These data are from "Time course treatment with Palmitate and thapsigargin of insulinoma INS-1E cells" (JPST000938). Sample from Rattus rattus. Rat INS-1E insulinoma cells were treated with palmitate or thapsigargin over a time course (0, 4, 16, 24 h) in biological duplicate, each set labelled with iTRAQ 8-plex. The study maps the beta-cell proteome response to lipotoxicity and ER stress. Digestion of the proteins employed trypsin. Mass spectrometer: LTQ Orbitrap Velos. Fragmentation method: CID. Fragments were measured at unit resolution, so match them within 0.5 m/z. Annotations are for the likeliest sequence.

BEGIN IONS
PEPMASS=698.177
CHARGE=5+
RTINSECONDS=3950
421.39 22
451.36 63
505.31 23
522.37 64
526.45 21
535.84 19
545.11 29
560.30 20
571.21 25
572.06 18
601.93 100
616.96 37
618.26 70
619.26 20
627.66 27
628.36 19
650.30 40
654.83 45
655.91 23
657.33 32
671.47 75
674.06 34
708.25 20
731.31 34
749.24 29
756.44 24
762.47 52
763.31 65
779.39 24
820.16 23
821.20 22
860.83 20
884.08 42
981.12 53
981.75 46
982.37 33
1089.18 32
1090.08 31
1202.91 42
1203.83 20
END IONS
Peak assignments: 451.36 -> y1 +K[iTRAQ8plex], 522.37 -> y2 +A, 650.30 -> y3 +Q, 749.24 -> y4 +V, 535.84 -> y7^2+ +SYA, 571.21 -> y8^2+ +A, 820.16 -> y13^2+, 981.75 -> y16^2+ +PPE, 618.26 -> b3 +[iTRAQ8plex]-EAI, 731.31 -> b4 +L, 505.31 -> b2 or y2-NH3, 619.26 -> b3 M+1
Suggested sequence: [iTRAQ8plex]-EAILNDEIYC[Carbamidomethyl]PPETAVLLASYAVQAK[iTRAQ8plex], near certain
Modified residues: an iTRAQ 8-plex tag on the N-terminus, carbamidomethylation on C10 and an iTRAQ 8-plex tag on K26
Calculated monoisotopic mass: 3485.8577 Da
Backbone bonds with an ion: 10 of 25
Source protein: Radixin (Rdx, Q5PQK5)
Precursor neutral mass: 3485.849 Da